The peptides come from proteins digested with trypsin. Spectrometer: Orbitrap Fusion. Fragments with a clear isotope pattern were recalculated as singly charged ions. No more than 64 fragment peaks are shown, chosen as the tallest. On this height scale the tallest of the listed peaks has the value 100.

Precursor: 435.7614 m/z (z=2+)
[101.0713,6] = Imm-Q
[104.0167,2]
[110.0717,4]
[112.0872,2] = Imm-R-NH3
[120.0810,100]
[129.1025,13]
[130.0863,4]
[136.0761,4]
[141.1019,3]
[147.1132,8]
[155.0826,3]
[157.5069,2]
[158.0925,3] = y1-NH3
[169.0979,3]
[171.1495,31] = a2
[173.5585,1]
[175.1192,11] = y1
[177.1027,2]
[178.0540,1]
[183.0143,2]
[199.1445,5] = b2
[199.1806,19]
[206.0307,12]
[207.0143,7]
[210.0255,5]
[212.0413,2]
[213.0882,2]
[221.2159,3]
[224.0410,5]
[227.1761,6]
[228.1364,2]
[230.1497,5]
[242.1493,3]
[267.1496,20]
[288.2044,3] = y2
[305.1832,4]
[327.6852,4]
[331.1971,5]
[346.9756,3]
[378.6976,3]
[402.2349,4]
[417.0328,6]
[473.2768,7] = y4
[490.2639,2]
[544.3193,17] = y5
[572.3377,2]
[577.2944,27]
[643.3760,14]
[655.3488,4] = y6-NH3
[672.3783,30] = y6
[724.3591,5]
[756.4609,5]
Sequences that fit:
1) VVQANALR [confident, 98%]
Calculated mass: 869.5083 Da
Precursor error: -0.1 ppm
Backbone bonds with an ion: 5 of 7
Protein's organism: Homo sapiens
Order taken from the database: N5-A6